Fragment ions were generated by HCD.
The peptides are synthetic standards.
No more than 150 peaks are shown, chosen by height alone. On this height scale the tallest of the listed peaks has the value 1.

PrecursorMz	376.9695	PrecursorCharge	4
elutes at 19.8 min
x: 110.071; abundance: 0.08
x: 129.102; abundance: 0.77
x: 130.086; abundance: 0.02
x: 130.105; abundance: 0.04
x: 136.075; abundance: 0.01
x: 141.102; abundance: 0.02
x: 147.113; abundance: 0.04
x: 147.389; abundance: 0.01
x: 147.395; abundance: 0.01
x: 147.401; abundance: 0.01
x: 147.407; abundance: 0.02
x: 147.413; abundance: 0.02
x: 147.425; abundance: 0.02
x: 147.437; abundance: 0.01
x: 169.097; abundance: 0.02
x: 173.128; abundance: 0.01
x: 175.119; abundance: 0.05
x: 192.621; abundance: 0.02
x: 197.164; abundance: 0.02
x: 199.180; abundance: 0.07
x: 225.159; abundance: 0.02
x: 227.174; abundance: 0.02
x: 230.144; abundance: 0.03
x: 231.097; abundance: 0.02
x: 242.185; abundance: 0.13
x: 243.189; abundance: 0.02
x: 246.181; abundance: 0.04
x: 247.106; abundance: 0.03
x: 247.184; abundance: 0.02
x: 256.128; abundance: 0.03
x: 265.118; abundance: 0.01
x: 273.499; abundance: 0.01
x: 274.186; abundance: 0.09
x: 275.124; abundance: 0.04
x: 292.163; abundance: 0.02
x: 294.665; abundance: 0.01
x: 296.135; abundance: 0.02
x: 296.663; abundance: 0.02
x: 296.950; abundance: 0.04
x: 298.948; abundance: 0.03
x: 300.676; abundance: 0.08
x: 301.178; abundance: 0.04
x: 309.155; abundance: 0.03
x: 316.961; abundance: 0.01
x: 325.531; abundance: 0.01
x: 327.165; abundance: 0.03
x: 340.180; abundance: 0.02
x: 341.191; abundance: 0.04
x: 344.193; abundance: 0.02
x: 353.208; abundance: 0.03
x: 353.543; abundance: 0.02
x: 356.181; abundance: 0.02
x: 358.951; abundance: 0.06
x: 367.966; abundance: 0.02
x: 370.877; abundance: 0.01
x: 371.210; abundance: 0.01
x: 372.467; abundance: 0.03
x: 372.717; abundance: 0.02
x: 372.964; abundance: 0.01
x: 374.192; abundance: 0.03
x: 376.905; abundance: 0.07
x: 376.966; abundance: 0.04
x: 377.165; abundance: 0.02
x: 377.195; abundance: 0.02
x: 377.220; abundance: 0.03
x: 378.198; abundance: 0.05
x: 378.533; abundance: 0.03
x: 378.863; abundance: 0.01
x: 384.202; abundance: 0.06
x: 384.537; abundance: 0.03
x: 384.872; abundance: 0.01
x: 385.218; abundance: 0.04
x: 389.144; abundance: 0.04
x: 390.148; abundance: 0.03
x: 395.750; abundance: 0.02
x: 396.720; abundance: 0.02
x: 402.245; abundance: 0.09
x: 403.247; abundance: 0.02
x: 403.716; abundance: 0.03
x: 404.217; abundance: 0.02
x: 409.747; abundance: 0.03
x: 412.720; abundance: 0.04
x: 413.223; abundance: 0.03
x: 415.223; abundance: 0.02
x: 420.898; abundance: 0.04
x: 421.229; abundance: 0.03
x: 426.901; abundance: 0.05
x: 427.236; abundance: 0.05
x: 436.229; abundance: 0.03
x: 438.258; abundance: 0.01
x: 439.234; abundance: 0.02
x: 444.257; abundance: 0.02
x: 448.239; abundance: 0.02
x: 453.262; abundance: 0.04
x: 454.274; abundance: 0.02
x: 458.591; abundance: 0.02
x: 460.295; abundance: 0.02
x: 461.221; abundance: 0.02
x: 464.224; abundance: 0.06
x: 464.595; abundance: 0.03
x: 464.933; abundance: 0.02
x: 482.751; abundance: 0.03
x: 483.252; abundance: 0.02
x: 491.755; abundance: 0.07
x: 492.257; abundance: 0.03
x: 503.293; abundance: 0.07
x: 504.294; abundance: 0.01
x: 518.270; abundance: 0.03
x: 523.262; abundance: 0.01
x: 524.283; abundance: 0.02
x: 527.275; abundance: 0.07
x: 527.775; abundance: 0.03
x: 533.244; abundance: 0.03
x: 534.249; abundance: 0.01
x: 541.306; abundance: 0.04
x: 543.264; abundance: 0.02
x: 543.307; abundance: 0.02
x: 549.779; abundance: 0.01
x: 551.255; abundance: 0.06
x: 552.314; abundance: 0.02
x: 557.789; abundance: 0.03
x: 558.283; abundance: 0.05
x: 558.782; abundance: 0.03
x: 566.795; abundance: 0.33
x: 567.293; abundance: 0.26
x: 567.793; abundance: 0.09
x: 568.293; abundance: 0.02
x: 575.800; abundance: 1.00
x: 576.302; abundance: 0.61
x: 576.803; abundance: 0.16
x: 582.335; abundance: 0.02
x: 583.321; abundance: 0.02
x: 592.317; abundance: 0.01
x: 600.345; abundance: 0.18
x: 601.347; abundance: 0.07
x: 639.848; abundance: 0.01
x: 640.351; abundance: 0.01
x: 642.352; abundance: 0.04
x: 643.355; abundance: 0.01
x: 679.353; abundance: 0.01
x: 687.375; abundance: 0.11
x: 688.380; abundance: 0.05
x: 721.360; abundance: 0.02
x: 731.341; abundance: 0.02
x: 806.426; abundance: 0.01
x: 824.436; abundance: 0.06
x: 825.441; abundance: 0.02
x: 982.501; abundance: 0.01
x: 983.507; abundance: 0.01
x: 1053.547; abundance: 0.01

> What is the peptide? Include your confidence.
ILKPASAHSPTQVR (prob. 0.99)

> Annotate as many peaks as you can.
110.071 = immonium H, 141.102 = int. PA-CO, 169.097 = int. PA, 175.119 = y1+, 199.180 = a2+, 227.174 = b2+, 242.185 = int. LK, 243.189 = int. LK M+1, 256.128 = int. PAS, 273.499 = b8+++, 274.186 = y2+, 292.163 = y5-NH3++, 296.135 = int. SAH, 300.676 = y5++, 301.178 = y5++ M+1, 309.155 = int. PTQ-H2O, 327.165 = int. PTQ, 344.193 = y6++, 372.467 = p-H2O++++, 372.717 = p-H2O++++ M+1, 372.964 = p-H2O++++ M+2, 376.966 = p++++, 377.220 = p++++ M+1, 384.202 = y11+++, 384.537 = y11+++ M+1, 384.872 = y11+++ M+2, 385.218 = y3-NH3+, 402.245 = y3+, 403.247 = y3+ M+1, 403.716 = y7-H2O++, 404.217 = y7-H2O++ M+1, 409.747 = b8++, 412.720 = y7++, 413.223 = y7++ M+1, 426.901 = y12+++, 427.236 = y12+++ M+1, 439.234 = y8-H2O++, 444.257 = b13+++, 448.239 = y8++, 453.262 = b9++, 464.224 = int. PASAH, 464.595 = y13+++, 464.933 = y13+++ M+1, 482.751 = y9-H2O++, 483.252 = y9-H2O++ M+1, 491.755 = y9++, 492.257 = y9++ M+1, 503.293 = y4+, 504.294 = y4+ M+1, 518.270 = y10-H2O++, 527.275 = y10++, 527.775 = y10++ M+1, 543.307 = b11-H2O++, 551.255 = int. PASAHS, 552.314 = b11++, 566.795 = y11-H2O++, 567.293 = y11-H2O++ M+1, 567.793 = y11-H2O++ M+2, 568.293 = y11-H2O++ M+3, 575.800 = y11++, 576.302 = y11++ M+1, 576.803 = y11++ M+2, 582.335 = y5-H2O+, 583.321 = y5-NH3+, 600.345 = y5+, 601.347 = y5+ M+1, 639.848 = y12++, 640.351 = y12++ M+1, 687.375 = y6+, 688.380 = y6+ M+1, 806.426 = y7-H2O+, 824.436 = y7+, 825.441 = y7+ M+1, 982.501 = y9+, 983.507 = y9+ M+1, 1053.547 = y10+

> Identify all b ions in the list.
b2, b8, b9, b11 and b13.

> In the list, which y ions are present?
y1, y2, y3, y4, y5, y6, y7, y8, y9, y10, y11, y12 and y13.